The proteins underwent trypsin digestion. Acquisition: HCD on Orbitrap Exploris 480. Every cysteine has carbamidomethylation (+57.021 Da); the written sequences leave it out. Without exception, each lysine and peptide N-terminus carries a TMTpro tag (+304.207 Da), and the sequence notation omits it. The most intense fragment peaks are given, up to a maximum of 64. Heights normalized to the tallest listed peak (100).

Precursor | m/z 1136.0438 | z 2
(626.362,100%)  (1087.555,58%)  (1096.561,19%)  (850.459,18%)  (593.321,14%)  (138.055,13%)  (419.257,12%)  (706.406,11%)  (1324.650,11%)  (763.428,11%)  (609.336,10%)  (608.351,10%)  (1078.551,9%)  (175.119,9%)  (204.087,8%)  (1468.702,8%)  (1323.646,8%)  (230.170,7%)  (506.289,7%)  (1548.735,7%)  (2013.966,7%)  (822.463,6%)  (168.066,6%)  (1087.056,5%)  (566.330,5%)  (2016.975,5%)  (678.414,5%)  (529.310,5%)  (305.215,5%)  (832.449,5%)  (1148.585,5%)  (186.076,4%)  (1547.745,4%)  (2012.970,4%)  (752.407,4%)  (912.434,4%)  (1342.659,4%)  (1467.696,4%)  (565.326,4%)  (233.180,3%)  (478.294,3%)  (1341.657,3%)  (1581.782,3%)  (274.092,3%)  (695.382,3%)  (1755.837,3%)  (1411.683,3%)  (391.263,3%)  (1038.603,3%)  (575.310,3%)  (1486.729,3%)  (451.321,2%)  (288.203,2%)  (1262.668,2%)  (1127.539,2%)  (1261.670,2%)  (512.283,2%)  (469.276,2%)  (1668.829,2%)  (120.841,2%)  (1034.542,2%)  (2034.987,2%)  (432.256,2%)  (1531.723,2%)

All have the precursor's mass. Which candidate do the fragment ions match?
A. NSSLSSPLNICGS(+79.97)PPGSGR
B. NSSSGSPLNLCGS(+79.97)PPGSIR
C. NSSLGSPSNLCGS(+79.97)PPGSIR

NSSLGSPSNLCGS(+79.97)PPGSIR (C). b and y ions matched to peaks: 5 for A, 11 for B and 14 for C.

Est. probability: 0.99
Peak annotations: y1 (175.119) | y2 (288.203) | y4 (432.256) | y5 (529.310) | y6 (626.362) | b1 (419.257) | b2 (506.289) | b3 (593.321) | b4 (706.406) | b5 (763.428) | b6 (850.459) | b8 (1034.542) | b9 (1148.585) | b10 (1261.670) | y5-17 (512.283) | y6-18 (608.351) | y6-17 (609.336) | y7-98 (695.382) | y8-98 (752.407) | y9-98 (912.434) | y13-98 (1323.646) | y15-98 (1467.696) | b3-18 (575.310) | b6-18 (832.449) | b13-98 (1547.745) | a1 (391.263) | a2 (478.294) | a3 (565.326) | a4 (678.414) | a6 (822.463) | precursor-98^2 (1087.056) | intact tag (305.215) | b10 M+1 (1262.668) | y13-98 M+1 (1324.650) | b13-98 M+1 (1548.735)